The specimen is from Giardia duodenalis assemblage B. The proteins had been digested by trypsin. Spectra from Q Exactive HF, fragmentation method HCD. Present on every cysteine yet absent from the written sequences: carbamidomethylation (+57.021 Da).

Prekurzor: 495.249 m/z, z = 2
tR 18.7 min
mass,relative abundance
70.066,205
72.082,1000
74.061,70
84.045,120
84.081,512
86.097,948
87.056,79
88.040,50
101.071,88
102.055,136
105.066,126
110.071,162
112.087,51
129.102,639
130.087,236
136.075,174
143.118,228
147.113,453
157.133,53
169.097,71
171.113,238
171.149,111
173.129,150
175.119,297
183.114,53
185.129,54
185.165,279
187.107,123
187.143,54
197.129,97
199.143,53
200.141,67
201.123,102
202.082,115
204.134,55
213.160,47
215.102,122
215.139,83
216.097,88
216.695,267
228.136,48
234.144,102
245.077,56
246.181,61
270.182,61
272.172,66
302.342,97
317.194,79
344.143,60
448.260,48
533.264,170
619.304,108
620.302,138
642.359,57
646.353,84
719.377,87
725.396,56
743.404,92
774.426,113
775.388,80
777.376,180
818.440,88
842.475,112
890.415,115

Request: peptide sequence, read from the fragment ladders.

For precursor m/z 495.249 and charge 2+: neutral mass 988.483 Da.

y series, read from the C-terminus, beginning at water plus a proton (19.018):
y1 175.119: +156.101 = R
y3 317.194: +142.075 = a gap consistent with A + A
y5 533.264: +216.070 = possibly D + T, or E + S (order not shown)
y6 646.353: +113.089 = L/I
y7 775.388: +129.035 = E
y8 890.415: +115.027 = D
Last y -> MH+ (whole peptide): 99.08 = V

Beginning at a proton (1.007), read the b ions from the N-terminus:
b2 215.102: +214.095 = possibly D + V (order not shown)
b3 344.143: +129.041 = E

Putting the steps together: VDEL<216.070><142.075>R. This is not a full sequence. Leu and Ile weigh the same, so both are written L.

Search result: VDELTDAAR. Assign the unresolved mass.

TD accounts for the 216.070 gap (calc. 216.075).
AA accounts for the 142.075 gap (calc. 142.074).
Total: 988.483 Da calculated, 988.483 Da from the precursor.

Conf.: 0.99
Fragment ions: 72.082: imm V, 74.061: imm T, 84.045: imm E-H2O, 86.097: imm L/I, 88.040: imm D, 102.055: imm E, 112.087: imm R-NH3, 175.119: y1, 187.107: a2, 215.102: b2, 317.194: y3, 344.143: b3, 533.264: y5, 646.353: y6, 775.388: y7, 890.415: y8